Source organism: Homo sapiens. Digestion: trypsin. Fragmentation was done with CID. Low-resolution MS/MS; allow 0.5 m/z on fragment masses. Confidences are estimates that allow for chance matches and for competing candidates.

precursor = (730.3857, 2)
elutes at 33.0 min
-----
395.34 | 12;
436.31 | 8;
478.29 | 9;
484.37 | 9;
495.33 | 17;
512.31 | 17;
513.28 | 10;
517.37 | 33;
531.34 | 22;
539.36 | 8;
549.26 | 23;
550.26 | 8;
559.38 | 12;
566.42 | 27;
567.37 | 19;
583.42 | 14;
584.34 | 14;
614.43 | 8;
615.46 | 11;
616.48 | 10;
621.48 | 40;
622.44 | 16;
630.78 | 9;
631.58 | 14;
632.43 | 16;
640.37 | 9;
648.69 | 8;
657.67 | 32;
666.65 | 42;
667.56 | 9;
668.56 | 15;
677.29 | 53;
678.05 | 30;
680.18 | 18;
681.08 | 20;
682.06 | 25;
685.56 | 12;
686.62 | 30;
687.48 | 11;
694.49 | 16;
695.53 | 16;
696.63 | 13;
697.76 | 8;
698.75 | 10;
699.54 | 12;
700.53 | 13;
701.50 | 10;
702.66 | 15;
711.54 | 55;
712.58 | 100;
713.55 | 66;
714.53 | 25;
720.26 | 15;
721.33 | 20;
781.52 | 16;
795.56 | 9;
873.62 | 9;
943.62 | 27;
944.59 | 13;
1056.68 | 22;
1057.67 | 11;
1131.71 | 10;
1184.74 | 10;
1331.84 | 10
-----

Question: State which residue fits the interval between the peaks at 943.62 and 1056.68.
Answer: The gap comes to 113.06. The residue that fits is leucine or isoleucine (L/I), residue mass 113.08.

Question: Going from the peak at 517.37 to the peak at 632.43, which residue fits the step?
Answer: That is a gap of 115.06, so it matches aspartate (D) (residue mass 115.03).

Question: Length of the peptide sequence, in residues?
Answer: 12 residues long.

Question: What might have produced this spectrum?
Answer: KAEEELQDIKEK - confident

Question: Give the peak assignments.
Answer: y4 at 517.37, a5 at 559.38, y9(2+) at 566.42, y5-H2O at 614.43, y5-NH3 at 615.46, y5 at 632.43, b11-H2O(2+) at 648.69, b11(2+) or y11-H2O(2+) at 657.67, y11(2+) at 666.65, b6 at 700.53, y7 at 873.62, b8 at 943.62, b8 isotope at 944.59, b9 at 1056.68, b9 isotope at 1057.67, y9 at 1131.71, b10 at 1184.74, y11 at 1331.84

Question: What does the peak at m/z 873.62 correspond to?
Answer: At m/z 873.62: y7, corresponding to the last 7 residues (LQDIKEK), charge 1+.

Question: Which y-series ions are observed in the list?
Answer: y4, y5, y7, y9 and y11.